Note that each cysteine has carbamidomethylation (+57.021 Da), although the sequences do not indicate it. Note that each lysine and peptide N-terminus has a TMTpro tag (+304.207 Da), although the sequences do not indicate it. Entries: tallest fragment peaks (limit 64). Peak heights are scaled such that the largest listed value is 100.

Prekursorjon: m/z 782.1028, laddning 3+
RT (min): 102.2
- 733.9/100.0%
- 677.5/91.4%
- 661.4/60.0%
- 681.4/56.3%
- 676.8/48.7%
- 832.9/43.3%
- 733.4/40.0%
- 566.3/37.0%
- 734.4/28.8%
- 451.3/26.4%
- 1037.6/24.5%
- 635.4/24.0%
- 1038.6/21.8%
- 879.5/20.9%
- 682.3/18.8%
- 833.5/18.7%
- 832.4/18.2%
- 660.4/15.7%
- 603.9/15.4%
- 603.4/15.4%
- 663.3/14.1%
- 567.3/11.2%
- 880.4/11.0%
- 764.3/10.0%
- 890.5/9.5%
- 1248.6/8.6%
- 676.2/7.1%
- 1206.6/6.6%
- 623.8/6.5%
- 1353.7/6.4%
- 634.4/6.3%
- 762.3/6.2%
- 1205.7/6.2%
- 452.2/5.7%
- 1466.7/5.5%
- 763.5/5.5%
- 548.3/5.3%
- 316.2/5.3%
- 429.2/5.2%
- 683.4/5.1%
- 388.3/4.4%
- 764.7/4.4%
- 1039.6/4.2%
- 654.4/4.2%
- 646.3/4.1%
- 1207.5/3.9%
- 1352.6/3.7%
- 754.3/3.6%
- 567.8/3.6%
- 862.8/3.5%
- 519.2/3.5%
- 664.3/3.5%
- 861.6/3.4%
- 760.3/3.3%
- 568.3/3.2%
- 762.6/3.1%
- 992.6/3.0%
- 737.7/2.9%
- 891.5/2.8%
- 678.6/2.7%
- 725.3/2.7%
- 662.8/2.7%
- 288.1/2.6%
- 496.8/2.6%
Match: IEVEDFPAFIVVDDK
Confidence: confident, 99%
Competing matches: none found
Modifications: only the fixed ones; Molecular formula: C97[13C]14H172N18[15N]4O32; Calculated mass: 2343.2859 Da; Error: +0.3 ppm; Intensity explained: 50%; Bonds covered: 10 of 14; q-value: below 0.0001; From protein: Fumarate hydratase class I (KY5_5170c, A0A291QF56); Taxon: Streptomyces formicae; Neutral mass: 2343.287 Da; Order not fixed by the main ion series: I1-V3, E4-D5
Fragment matches: 451.3 y1; 452.2 y1 13C; 496.8 y6 2+; 548.3 y2-H2O; 566.3 y2; 567.3 y2 13C; 567.8 b7 2+; 603.4 b8 2+; 646.3 b3; 654.4 y9 2+; 663.3 y3-H2O; 676.8 b9 2+; 681.4 y3; 682.3 y3 13C; 733.9 b10 2+; 832.9 b12 2+; 861.6 y5-H2O; 879.5 y5; 880.4 y5 13C; 890.5 b5; 891.5 b5 13C; 992.6 y6; 1037.6 b6; 1205.7 b8; 1352.6 b9

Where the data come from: Material from Streptomyces formicae was analysed. Recorded for this sample: material: whole-cell biomass; medium: SFM agar; time: 5 days growth. The sample was digested using trypsin. Data were collected with CID fragmentation on Orbitrap Eclipse. Fragment m/z values are accurate only to about 0.5.